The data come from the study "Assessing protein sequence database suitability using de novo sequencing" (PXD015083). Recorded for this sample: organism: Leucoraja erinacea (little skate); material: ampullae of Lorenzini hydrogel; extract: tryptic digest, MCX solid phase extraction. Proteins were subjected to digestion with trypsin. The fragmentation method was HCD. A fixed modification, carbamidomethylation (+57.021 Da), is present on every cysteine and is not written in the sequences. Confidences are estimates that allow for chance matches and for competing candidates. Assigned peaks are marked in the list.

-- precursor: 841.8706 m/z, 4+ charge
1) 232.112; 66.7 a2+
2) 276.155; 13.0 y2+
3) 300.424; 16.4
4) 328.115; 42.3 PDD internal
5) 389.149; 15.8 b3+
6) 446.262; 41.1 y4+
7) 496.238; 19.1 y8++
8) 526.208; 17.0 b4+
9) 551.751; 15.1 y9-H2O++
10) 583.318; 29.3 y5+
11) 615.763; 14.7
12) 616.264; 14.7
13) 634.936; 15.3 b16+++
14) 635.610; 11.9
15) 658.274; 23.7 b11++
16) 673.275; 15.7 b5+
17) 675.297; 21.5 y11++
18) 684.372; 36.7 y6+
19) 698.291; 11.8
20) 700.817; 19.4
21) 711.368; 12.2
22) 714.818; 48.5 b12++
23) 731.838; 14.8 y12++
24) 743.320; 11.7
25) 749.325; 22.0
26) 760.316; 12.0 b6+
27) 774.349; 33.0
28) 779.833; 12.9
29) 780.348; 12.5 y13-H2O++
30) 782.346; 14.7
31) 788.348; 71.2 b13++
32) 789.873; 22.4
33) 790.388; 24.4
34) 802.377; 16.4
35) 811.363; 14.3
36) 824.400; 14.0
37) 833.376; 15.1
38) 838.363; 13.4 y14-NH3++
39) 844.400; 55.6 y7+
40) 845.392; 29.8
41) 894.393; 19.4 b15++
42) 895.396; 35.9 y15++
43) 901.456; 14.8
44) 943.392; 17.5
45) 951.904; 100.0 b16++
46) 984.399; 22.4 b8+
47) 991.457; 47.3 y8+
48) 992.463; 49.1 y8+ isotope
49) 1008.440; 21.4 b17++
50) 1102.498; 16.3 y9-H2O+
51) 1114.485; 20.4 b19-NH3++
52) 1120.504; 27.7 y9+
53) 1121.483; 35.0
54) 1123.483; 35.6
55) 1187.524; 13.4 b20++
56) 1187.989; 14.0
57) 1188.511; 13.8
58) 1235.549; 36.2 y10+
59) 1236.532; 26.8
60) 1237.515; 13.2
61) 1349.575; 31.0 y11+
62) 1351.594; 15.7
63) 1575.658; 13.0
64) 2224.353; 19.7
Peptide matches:
1. CVEHFSSHHHGLFPDDLNDEFCTHGLEK (prob. 99%)
Mass error: +2.1 ppm
Backbone bonds with an ion: 19 of 27
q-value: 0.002
Neutral mass: 3363.453 Da
Termini: one end was not made by the enzyme
Order taken from the database: C1-E3, S7-H8, H9-G11, P14-D15, G25-L26, E27-K28